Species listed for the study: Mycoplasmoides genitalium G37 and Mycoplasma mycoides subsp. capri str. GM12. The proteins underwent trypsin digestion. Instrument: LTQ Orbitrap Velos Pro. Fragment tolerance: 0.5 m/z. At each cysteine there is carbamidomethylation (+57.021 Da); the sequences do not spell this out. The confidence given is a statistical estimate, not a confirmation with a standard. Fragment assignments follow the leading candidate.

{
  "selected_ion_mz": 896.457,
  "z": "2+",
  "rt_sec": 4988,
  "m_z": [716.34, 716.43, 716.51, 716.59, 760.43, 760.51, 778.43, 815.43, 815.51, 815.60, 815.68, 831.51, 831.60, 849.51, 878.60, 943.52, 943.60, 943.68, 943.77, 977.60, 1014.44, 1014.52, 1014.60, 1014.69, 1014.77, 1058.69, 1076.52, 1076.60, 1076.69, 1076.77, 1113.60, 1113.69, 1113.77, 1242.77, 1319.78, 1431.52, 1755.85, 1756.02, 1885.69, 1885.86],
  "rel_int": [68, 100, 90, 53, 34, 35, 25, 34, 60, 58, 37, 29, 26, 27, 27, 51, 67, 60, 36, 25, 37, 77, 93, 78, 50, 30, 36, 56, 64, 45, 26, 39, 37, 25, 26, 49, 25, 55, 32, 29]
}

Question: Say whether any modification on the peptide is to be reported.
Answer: No, none.

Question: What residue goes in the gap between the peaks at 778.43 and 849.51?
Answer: The match is alanine (A): gap 71.08, residue mass 71.04.

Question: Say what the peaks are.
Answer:
mz,ion
716.43,y(6)+
815.51,y(7)+ +V
943.60,y(8)+ +Q
1014.60,y(9)+ +A
1113.69,y(10)+ +V
1242.77,y(11)+ +E
778.43,b(7)+
849.51,b(8)+ +A
977.60,b(9)+ +Q
1076.69,b(10)+ +V
1319.78,b(12)+ +NE
760.51,b(7)-H2O+
831.51,b(8)-H2O+
1058.69,b(10)-H2O+

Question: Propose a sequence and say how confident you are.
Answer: GTIMFEVAQVNEQVAR
Match probability: 0.99
Other possibilities: nothing close

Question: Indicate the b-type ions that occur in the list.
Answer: b7, b8, b9, b10 and b12.

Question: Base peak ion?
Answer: The identity of the m/z 716.43 peak is y(6)+: the last 6 residues (NEQVAR), charge 1+.